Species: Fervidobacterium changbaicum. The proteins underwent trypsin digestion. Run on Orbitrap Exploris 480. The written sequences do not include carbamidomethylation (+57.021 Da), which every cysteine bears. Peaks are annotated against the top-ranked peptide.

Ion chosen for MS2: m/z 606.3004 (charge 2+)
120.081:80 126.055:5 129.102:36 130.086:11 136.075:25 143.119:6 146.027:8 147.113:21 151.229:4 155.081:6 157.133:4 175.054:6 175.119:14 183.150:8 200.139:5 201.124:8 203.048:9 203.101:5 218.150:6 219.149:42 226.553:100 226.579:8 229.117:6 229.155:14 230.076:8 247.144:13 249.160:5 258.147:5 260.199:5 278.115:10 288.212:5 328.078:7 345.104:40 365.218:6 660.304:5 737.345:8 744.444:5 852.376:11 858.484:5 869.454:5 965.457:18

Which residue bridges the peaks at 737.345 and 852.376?
It works out to 115.031, which fits aspartate (D) (residue mass 115.027).

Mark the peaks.
147.113,y(1) +K
218.150,y(2) +A
365.218,y(3) +F
737.345,y(6) +NEE
852.376,y(7) +D
965.457,y(8) +I
247.144,b(2) +FV
129.102,y(1)-H2O
130.086,y(1)-NH3
200.139,y(2)-H2O
201.124,y(2)-NH3
219.149,a(2)
120.081,Imm-F

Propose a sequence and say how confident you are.
#1 FVIDNEEFAK (0.99)